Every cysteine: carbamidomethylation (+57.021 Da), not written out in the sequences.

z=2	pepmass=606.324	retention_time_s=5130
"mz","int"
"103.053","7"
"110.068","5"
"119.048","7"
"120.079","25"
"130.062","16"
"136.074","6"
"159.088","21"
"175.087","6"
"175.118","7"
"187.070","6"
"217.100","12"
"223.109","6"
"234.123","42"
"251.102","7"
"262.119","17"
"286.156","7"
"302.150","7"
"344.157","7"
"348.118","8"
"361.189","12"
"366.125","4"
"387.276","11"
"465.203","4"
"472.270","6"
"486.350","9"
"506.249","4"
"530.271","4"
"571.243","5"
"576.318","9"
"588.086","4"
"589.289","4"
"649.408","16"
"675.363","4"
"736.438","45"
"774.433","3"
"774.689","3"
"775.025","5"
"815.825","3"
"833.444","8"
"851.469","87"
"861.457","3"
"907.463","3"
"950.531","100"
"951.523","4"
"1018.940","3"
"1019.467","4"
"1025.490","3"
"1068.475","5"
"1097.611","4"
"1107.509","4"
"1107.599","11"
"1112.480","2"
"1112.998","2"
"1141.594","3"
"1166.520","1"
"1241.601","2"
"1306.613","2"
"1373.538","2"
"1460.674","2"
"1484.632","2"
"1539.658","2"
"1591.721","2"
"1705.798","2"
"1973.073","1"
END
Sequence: NFVDSYVLVR
Probability: 99%
Modifications: none
Molecular formula: C56H86N14O16
Theoretical neutral mass: 1210.6346 Da
Explained intensity: 65%
Precursor neutral mass: 1210.633 Da
Order taken from the database: L8-V9
Ions assigned: immonium F = 120.079, immonium Y = 136.074, y1 = 175.118, internal SY-CO = 223.109, a2 = 234.123, internal SY = 251.102, b2 = 262.119, b3-NH3 = 344.157, b3 = 361.189, y3 = 387.276, internal VDSY = 465.203, y4 = 486.350, y5 = 649.408, y6 = 736.438, y7-H2O = 833.444, y7 = 851.469, y8 = 950.531, y9 = 1097.611

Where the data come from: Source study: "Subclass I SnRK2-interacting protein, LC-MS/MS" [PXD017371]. Organism: Arabidopsis thaliana. Subclass I SnRK2-GFP or GFP-only expressing Arabidopsis seedlings were treated with mannitol and immunoprecipitated with anti-GFP beads to find interacting proteins. Identified by LC-MS/MS, with GFP-only plants as the control for nonspecific binders. Sample details: material: seedlings, GFP immunoprecipitate; extract: anti-GFP co-immunoprecipitation. The peptides come from proteins digested with trypsin. Data were collected on TripleTOF 5600.